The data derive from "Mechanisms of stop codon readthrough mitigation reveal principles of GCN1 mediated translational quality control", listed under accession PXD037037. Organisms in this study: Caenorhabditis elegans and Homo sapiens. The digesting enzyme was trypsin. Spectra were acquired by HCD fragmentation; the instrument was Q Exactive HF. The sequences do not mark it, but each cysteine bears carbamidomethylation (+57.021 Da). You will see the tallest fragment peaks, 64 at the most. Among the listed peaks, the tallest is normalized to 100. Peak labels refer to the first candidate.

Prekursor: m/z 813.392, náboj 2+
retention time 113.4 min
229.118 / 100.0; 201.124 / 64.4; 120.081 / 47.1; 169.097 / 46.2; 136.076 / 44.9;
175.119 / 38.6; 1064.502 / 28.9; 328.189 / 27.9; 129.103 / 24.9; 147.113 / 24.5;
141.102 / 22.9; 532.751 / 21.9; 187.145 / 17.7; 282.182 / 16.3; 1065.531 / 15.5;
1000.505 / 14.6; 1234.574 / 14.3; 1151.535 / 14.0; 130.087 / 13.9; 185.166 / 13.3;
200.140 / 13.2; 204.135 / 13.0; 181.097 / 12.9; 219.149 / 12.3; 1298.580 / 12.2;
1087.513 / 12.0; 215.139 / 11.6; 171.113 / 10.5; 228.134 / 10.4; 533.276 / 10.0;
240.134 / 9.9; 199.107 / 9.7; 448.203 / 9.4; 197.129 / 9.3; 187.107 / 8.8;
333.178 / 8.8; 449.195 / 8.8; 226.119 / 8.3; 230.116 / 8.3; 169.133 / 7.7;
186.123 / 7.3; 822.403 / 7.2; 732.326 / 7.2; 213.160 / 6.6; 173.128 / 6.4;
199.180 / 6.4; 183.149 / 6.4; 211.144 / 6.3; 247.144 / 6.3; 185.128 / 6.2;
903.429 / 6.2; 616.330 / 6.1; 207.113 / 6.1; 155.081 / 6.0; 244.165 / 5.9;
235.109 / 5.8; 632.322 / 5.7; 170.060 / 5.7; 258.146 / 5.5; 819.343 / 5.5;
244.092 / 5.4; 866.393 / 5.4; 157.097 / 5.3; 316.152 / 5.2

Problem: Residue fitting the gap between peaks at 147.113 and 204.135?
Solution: The step is 57.022; glycine (G) has residue mass 57.021 and matches it.

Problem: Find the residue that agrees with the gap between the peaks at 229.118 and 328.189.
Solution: Gap of 99.071 observed, consistent with residue mass 99.068 for valine (V).

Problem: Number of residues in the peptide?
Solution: A total of 15 residues.

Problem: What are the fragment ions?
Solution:
- 147.11: y1
- 204.14: y2
- 333.18: y3
- 448.20: y4
- 632.32: y6
- 866.39: y8
- 1064.50: y10
- 532.75: y10^2
- 1151.54: y11
- 1298.58: y12
- 229.12: b2
- 328.19: b3
- 129.10: y1-H2O
- 130.09: y1-NH3
- 186.12: y2-H2O
- 187.11: y2-NH3
- 316.15: y3-NH3
- 201.12: a2
- 171.11: internal-PT-CO
- 181.10: internal-PT-H2O
- 185.13: internal-AI
- 185.17: internal-LV-CO
- 199.11: internal-PT
- 207.11: internal-FS-CO
- 213.16: internal-LV
- 219.15: internal-VF-CO
- 235.11: internal-FS
- 247.14: internal-VF
- 120.08: F immonium

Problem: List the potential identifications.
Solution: DLVFSPTSM(ox)AIDEGK (prob. 0.99)

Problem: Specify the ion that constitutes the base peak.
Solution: That peak, m/z 229.118, is b2: the first 2 residues (DL), charge 1+.

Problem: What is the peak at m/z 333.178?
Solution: mz=333.178; ion=y3; description=the last 3 residues (EGK), charge 1+